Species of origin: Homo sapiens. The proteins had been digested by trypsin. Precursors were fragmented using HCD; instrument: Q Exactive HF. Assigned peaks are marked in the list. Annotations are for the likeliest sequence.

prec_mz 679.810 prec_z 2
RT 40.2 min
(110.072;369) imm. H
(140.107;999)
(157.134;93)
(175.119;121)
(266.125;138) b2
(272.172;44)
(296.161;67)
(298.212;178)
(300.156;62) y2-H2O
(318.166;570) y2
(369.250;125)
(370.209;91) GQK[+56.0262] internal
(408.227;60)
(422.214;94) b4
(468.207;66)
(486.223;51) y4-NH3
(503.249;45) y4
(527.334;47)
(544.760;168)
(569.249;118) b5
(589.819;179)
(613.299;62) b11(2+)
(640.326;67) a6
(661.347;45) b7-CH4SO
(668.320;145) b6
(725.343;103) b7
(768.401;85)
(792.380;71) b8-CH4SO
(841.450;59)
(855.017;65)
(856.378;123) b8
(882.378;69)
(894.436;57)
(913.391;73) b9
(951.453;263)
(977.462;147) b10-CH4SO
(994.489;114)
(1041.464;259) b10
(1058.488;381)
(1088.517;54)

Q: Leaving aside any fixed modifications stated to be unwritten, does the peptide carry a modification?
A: Yes. To report: oxidation on M5 and propionylation on K11.

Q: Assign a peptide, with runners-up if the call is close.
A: HQGVM[+15.9949]VGMGQK[+56.0262]D
How sure: good